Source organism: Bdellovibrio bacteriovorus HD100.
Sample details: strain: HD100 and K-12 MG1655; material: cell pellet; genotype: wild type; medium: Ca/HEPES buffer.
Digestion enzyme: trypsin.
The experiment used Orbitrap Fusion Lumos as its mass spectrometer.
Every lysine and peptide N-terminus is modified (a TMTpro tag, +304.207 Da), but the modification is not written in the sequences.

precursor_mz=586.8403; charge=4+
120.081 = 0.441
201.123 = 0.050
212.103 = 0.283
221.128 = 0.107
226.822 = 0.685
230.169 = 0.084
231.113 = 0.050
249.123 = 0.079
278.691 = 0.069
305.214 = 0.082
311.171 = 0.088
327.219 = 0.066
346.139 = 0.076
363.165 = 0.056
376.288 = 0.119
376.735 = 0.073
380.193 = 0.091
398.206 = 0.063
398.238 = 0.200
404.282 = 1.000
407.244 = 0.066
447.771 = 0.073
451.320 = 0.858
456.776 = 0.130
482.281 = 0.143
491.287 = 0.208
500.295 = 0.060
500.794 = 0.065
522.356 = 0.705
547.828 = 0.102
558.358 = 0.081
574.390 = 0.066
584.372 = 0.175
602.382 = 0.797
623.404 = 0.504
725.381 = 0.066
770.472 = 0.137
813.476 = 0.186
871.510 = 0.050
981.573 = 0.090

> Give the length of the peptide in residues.
Length: 16 residues.

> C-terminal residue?
Lysine [K].

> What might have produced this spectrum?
{"VPTPNVSLVDFTFTAK": 0.99}

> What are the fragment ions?
451.32 y1, 522.36 y2, 623.40 y3, 770.47 y4, 404.28 b1, 602.38 b3, 813.48 b5, 376.74 y4-H2O++, 500.79 y6-H2O++, 584.37 b3-H2O, 981.57 b7-H2O, 376.29 a1, 574.39 a3, 201.12 internal SL, 212.10 internal PN, 221.13 internal FT-CO, 231.11 internal FT-H2O, 249.12 internal FT, 311.17 internal PNV, 120.08 F immonium, 305.21 intact tag

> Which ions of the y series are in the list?
y1, y2, y3 and y4.

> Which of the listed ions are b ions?
b1, b3 and b5.